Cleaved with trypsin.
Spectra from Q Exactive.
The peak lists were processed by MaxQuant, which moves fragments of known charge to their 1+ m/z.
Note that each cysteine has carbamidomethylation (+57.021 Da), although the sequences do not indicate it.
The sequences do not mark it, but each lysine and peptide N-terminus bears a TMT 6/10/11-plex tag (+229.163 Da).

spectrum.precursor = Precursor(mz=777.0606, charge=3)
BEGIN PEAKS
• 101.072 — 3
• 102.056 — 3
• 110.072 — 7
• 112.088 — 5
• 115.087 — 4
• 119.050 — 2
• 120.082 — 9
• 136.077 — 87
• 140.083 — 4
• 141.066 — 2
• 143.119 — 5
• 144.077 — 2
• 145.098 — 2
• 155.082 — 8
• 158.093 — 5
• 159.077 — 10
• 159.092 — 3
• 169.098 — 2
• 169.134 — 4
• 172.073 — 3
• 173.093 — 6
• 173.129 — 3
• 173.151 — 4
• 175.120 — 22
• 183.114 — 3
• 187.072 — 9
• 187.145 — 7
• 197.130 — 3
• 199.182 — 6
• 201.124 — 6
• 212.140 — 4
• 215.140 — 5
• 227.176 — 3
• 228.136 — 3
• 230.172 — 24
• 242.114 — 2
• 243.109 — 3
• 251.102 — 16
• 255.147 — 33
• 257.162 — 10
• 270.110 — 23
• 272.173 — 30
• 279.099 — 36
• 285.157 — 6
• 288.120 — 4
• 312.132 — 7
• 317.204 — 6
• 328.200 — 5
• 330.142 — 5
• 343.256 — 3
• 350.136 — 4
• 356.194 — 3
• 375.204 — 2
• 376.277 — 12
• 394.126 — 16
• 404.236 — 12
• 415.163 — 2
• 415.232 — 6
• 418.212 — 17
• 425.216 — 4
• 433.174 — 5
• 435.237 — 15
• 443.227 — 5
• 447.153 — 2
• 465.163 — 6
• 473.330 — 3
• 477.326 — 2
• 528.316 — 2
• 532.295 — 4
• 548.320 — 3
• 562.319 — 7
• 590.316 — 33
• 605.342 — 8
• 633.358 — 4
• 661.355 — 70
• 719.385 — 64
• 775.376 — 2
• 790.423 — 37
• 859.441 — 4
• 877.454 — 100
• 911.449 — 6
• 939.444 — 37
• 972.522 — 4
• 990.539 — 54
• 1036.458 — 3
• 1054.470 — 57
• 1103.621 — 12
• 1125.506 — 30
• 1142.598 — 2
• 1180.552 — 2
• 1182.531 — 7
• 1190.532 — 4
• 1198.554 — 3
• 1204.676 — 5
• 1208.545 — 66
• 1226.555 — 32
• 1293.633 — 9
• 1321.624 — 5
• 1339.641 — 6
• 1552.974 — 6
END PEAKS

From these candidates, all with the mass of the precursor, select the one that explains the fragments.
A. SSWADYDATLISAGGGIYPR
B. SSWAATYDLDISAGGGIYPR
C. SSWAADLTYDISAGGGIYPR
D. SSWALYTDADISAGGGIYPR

SSWADYDATLISAGGGIYPR, option A.

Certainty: 99%
Fragment matches: Imm-R-NH3 112.09; Imm-Y 136.08; internal SA-H2O 141.07; internal AT-CO 145.10; internal AT-H2O 155.08; y1-NH3+ 158.09; internal SA 159.08; Imm-W 159.09; internal GGG 172.07; internal AT 173.09; internal IS-CO 173.13; y1+ 175.12; internal IS-H2O 183.11; internal AD 187.07; internal TL-CO 187.15; internal TL-H2O 197.13; internal LI-CO 199.18; internal IS 201.12; internal TL 215.14; internal LI 227.18; internal GGI 228.14; cleaved tag 230.17; internal AGGG 243.11; internal DY-CO 251.10; y2-NH3+ 255.15; internal DAT-H2O 270.11; y2+ 272.17; internal DY 279.10; internal GGGI 285.16; internal DAT 288.12; b1+ 317.20; internal ADY 350.14; internal DYD 394.13; b2+ 404.24; y3-NH3+ 418.21; y3+ 435.24; internal ADYD 465.16; y4+ 548.32; a3+ 562.32; b3+ 590.32; y5+ 605.34; a4+ 633.36; b4+ 661.36; y7+ 719.39; y8+ 790.42; y9-H2O+ 859.44; y9+ 877.45; a6+ 911.45; b6+ 939.44; y10-H2O+ 972.52; y10+ 990.54; b7-H2O+ 1036.46; b7+ 1054.47; y11+ 1103.62; b8+ 1125.51; a9+ 1198.55; y12+ 1204.68; b9-H2O+ 1208.55; b9+ 1226.56; b10-H2O+ 1321.62; b10+ 1339.64